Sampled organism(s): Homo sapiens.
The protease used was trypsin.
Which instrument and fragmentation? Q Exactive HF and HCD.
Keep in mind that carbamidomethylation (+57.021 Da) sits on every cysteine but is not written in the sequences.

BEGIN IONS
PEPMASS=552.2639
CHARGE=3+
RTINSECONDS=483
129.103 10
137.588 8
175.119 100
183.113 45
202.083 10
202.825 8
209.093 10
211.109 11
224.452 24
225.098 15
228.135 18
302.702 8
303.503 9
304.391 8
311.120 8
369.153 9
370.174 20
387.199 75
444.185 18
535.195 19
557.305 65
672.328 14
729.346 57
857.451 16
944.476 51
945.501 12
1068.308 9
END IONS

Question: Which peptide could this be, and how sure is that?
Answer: LNSDGSHSKGDGIPDR
Est. probability: 99%

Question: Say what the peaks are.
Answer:
175.119,y1+
387.199,y3+
557.305,y5+
729.346,y7+
944.476,y9+
370.174,y3-NH3+
228.135,b2+
857.451,y8+
225.098,internal SH
672.328,y6+
211.109,b2-NH3+
202.083,internal NS
369.153,internal GSHS

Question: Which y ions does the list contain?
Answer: y1, y3, y5, y6, y7, y8 and y9.

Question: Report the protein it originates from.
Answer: Immunoglobulin lambda variable 4-69 (IGLV4-69, A0A075B6H9), residues 70 to 85.

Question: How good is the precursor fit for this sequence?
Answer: Error in ppm: -0.5 (calculated m/z 552.2642).

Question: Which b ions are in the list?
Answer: b2.